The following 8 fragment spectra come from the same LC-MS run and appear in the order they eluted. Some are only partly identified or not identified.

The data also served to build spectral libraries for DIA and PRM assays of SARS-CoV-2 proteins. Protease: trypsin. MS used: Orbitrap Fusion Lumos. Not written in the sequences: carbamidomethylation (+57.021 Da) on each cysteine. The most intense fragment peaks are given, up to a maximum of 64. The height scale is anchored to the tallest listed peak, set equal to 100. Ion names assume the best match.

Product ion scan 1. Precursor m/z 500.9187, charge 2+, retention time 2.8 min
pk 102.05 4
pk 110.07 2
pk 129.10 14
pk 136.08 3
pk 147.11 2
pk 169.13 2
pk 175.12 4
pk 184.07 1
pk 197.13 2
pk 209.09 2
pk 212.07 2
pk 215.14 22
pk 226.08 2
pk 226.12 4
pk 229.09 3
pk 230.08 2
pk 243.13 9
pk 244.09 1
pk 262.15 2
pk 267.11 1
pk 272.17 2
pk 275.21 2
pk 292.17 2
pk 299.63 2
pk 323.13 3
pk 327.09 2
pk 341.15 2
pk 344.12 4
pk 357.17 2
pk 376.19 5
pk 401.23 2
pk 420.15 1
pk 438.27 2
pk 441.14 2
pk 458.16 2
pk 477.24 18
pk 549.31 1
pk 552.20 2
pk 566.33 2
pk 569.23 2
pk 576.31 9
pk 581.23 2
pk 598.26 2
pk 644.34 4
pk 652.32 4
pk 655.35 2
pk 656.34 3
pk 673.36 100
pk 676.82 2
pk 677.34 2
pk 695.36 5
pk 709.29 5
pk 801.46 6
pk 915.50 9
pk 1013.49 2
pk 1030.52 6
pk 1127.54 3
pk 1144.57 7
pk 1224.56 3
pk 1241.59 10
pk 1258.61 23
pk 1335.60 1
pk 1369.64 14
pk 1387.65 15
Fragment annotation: no ion series assigned
Candidates, best first: none found

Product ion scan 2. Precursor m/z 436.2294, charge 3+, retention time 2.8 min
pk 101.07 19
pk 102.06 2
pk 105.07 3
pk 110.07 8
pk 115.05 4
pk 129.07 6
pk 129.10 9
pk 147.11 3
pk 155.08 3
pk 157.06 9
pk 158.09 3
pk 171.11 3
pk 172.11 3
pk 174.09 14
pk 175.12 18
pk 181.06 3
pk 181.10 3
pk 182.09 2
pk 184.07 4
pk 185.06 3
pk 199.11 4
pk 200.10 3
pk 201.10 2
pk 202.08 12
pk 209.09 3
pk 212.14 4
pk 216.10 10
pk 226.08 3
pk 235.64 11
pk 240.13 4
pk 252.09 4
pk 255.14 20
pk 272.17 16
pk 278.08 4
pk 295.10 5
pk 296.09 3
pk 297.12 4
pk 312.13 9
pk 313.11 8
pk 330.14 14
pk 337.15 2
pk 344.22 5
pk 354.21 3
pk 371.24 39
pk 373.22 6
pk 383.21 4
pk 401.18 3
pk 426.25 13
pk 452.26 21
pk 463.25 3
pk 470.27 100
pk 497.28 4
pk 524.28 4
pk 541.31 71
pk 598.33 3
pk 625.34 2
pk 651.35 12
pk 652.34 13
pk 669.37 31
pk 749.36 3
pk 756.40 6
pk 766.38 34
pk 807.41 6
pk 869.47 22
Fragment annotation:
| m/z | ion |
|---|---|
| 175.12 | y1 |
| 272.17 | y2 |
| 373.22 | y3 |
| 470.27 | y4 |
| 235.64 | y4 2+ |
| 598.33 | y5 |
| 158.09 | y1-NH3 |
| 255.14 | y2-NH3 |
| 452.26 | y4-H2O |
| 209.09 | b2-H2O |
| 337.15 | b3-H2O |
| 102.06 | a1 |
| 199.11 | a2 |
| 101.07 | immonium Q |
Candidates, best first:
* EPQKPEQPTPR | good, 90%
Cleavages seen: 5 of 10

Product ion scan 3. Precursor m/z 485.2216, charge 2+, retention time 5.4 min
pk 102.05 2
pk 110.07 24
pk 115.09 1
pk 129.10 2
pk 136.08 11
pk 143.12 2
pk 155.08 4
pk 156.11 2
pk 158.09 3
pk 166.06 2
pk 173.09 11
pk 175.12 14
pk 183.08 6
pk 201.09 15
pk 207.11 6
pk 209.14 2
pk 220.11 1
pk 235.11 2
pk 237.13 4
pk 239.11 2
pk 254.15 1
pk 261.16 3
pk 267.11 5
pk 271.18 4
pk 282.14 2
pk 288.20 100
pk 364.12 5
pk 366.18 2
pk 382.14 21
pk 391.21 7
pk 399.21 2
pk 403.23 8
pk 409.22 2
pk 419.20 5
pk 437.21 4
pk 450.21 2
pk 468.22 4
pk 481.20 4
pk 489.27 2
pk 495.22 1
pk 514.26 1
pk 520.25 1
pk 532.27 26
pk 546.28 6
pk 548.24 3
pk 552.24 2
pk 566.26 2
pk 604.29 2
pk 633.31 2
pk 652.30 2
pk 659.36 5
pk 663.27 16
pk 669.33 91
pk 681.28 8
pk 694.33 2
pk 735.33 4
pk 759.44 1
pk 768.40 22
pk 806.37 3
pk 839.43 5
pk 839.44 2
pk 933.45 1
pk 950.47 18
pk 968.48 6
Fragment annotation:
| m/z | ion |
|---|---|
| 261.16 | y2 |
| 489.27 | y4 |
| 604.29 | y5 |
| 735.33 | y6 |
| 806.37 | y7 |
| 235.11 | b2 |
| 129.10 | y1-H2O |
| 207.11 | a2 |
| 102.05 | immonium E |
| 136.08 | immonium Y |
Candidates, best first:
* YAMDVENK | good, 90%
Cleavages seen: 5 of 7

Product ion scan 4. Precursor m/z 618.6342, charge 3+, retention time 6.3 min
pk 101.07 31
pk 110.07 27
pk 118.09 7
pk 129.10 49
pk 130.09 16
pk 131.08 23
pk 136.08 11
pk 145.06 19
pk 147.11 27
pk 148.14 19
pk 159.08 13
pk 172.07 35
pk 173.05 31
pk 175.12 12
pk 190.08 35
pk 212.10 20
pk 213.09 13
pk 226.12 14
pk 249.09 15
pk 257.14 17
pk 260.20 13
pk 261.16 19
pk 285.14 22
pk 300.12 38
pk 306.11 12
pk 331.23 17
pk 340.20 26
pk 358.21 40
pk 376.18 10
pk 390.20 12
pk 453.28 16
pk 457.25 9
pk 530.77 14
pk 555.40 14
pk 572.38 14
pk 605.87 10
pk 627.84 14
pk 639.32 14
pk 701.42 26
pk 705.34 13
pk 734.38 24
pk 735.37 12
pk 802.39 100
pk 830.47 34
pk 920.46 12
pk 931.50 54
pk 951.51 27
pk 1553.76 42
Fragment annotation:
| m/z | ion |
|---|---|
| 147.11 | y1 |
| 261.16 | y2 |
| 131.08 | y2 2+ |
| 390.20 | y3 |
| 705.34 | y6 |
| 802.39 | y7 |
| 627.84 | y11 2+ |
| 1553.76 | y14 |
| 173.05 | b2 |
| 129.10 | y1-H2O |
| 130.09 | y1-NH3 |
| 145.06 | a2 |
| 300.12 | internal PSD |
| 340.20 | internal PNK |
| 453.28 | internal PNKL |
| 101.07 | immonium Q |
Candidates, best first:
* DGQPSDPNKLPSVEENK | firm, 99%
Cleavages seen: 8 of 16

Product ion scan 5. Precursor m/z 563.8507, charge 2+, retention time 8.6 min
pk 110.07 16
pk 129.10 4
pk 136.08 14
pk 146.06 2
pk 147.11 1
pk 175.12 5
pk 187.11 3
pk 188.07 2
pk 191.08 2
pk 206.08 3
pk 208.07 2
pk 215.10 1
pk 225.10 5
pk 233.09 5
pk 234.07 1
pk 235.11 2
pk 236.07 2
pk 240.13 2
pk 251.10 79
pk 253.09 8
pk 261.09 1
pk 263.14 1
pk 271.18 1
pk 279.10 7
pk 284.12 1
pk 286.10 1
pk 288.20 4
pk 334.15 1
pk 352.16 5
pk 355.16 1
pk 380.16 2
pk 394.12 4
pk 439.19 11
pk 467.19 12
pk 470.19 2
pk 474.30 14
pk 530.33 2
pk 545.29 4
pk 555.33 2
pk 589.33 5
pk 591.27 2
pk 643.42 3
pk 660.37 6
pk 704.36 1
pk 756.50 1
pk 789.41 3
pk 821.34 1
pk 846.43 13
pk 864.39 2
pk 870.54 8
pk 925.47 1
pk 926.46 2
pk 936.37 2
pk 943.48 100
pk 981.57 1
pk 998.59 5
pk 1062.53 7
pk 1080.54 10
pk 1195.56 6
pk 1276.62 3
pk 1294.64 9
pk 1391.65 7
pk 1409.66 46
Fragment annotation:
| m/z | ion |
|---|---|
| 175.12 | y1 |
| 288.20 | y2 |
| 530.33 | y4 |
| 643.42 | y5 |
| 756.50 | y6 |
| 870.54 | y7 |
| 998.59 | y8 |
| 271.18 | y2-NH3 |
| 981.57 | y8-NH3 |
| 240.13 | b2-NH3 |
| 555.33 | precursor-NH3 2+ |
Candidates, best first:
* KQNLLLELR | good, 90%
Cleavages seen: 7 of 8
Probable co-eluting peptide: DYDVDHPGEADSVLR/3 at m/z 563.26, with b2 279.10, b3 394.12, y4 474.30, y6 660.37, y7 789.41, y8 846.43, y9 943.48, y10 1080.54, y11 1195.56, y12 1294.64, y13 1409.66

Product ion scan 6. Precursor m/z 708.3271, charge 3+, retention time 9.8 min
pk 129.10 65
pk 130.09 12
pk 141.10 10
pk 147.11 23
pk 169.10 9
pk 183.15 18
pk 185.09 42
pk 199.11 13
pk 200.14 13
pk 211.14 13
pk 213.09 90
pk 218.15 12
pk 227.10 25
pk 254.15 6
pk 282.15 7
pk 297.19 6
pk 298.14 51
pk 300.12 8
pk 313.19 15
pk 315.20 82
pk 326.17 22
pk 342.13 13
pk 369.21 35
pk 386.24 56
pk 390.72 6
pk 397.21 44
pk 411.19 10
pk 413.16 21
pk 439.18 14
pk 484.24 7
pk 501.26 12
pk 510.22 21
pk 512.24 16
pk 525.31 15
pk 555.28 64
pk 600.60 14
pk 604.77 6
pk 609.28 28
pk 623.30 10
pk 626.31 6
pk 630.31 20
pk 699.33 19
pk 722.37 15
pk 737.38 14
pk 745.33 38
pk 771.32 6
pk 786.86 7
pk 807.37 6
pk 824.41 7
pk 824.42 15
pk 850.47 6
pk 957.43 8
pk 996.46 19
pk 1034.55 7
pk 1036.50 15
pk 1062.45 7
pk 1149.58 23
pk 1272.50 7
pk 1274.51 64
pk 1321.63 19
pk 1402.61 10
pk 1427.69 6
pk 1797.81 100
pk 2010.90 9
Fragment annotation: no ion series assigned
Candidates, best first: no peptide assigned

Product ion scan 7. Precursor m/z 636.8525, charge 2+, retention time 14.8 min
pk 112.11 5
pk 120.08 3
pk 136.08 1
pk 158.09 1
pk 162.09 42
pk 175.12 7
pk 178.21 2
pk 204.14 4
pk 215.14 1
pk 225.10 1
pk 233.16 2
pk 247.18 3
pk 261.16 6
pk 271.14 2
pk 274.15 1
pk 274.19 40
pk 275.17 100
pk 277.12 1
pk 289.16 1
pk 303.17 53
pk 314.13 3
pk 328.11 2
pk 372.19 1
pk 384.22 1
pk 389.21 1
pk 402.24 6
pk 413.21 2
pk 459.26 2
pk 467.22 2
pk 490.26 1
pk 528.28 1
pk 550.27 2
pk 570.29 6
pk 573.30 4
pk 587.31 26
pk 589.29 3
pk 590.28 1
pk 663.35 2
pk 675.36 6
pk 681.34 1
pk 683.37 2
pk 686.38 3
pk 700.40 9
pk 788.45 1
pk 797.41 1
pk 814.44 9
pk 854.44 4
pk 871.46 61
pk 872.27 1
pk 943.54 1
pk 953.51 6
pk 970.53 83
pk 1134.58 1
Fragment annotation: no ion series assigned
Candidates, best first: unidentified

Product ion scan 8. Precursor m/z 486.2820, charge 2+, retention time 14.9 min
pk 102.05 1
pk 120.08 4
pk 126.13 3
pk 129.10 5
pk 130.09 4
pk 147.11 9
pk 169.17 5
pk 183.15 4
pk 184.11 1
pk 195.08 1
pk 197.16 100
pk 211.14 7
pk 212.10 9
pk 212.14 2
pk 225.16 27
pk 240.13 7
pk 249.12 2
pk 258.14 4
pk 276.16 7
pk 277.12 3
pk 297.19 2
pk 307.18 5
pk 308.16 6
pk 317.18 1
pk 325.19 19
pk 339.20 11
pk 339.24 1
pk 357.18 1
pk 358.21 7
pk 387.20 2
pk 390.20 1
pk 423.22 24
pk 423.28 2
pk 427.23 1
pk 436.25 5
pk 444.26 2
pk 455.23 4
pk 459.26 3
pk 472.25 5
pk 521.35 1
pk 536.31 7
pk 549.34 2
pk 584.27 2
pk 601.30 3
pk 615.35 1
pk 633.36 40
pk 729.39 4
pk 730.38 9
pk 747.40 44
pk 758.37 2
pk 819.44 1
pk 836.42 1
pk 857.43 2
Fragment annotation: no ion series assigned
Candidates, best first: unidentified